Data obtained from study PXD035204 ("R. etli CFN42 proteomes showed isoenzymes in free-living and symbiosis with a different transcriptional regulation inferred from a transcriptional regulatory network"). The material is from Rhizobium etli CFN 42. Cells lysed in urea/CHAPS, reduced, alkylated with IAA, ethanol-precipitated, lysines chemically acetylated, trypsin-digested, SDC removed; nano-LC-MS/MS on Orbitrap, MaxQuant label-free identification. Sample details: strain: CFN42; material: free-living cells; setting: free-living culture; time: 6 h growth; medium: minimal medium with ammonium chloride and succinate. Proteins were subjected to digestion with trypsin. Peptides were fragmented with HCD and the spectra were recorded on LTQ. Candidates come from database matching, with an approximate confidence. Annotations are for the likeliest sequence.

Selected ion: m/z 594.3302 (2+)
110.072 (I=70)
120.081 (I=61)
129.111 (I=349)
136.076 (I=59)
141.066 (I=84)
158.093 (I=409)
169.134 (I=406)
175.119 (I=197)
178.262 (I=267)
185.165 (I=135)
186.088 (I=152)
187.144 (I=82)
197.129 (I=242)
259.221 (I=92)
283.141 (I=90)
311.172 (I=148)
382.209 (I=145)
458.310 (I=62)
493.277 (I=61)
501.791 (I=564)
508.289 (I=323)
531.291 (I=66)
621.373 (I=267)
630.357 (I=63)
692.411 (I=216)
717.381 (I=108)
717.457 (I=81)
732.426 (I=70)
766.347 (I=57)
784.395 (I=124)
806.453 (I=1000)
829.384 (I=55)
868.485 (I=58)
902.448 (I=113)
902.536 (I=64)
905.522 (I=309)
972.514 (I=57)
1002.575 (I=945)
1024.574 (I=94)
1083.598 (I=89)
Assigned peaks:
immonium Y 136.076
a2 158.093
int PV-CO 169.134
y1 175.119
b2 186.088
int PV 197.129
b3 283.141
int PVN 311.172
b4 382.209
y9-NH3^2 493.277
y9^2 501.791
y4 508.289
y5 621.373
y6 692.411
y7 806.453
y8 905.522
y9 1002.575
Top hit: NAPVNALGYLR
Conf.: 0.99
PTMs: none | Formula: C53H86N16O15 | Monoisotopic mass: 1186.6459 Da | Precursor mass error: -0.0 ppm | Backbone bonds with an ion: 7 of 10 | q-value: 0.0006 | Protein: Probable glyoxalase protein (RHE_CH01330, Q2KAK1) | Neutral mass: 1186.646 Da | Order taken from the database: N1-A2, G8-L10